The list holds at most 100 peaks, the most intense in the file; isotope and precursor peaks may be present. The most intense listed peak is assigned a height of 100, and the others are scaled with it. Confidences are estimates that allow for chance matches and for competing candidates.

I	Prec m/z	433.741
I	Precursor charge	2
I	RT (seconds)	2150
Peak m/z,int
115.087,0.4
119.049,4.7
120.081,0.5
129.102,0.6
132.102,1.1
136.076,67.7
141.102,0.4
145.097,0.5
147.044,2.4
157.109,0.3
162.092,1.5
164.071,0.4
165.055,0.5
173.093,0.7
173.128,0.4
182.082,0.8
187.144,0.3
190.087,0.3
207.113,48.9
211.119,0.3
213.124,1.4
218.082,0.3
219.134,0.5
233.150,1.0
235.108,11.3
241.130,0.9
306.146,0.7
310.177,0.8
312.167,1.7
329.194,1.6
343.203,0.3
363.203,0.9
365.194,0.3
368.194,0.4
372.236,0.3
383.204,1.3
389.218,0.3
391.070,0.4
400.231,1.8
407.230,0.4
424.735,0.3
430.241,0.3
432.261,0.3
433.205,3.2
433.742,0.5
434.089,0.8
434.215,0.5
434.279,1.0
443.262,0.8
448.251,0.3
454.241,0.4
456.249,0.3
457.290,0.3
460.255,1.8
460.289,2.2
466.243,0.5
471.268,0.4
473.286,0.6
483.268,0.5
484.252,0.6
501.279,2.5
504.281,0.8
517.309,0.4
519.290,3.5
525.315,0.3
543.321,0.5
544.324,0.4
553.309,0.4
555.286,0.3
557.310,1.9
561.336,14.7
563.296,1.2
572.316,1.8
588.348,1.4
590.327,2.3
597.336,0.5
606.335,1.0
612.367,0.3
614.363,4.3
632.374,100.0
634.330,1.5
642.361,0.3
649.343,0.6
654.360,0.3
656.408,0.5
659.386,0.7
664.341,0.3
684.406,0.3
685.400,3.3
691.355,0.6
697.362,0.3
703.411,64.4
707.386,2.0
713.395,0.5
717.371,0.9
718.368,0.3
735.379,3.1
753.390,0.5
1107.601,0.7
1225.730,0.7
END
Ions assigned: y1 at 132.102, immonium Y at 136.076, int. AT-CO at 145.097, int. AT at 173.093, a2 at 207.113, y2 at 233.150, b2 at 235.108, b3 at 306.146, int. ATR at 329.194, y7-H2O++ at 343.203, b7++ at 368.194, int. AATR at 400.231, precursor-H2O++ at 424.735, int. TRAT at 430.241, precursor++ at 433.742, y4-NH3 at 443.262, y4 at 460.289, y5-H2O at 543.321, y5 at 561.336, b5 at 563.296, a6 at 606.335, y6-H2O at 614.363, y6 at 632.374, b6 at 634.330, y7-H2O at 685.400, y7 at 703.411, a7 at 707.386, b7-H2O at 717.371, b7-H2O isotope at 718.368, b7 at 735.379
Peptide candidates:
  YAATRATL (0.99)
PTMs: none; Calculated mass: 865.4658 Da; Backbone bonds with an ion: 7 of 7; Species: Homo sapiens; Measured neutral mass: 865.467 Da; Residues the ladder does not order: none

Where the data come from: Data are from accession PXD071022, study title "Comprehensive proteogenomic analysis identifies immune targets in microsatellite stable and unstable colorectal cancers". The sample is from Homo sapiens. Sample details: material: primary tumor tissue (colon); clinical group: colorectal adenocarcinoma; extract: HLA class I peptides (W6/32 immunoprecipitation). Was there a digestion step? No, the peptides were measured without protease treatment. Recorded on Orbitrap Ascend.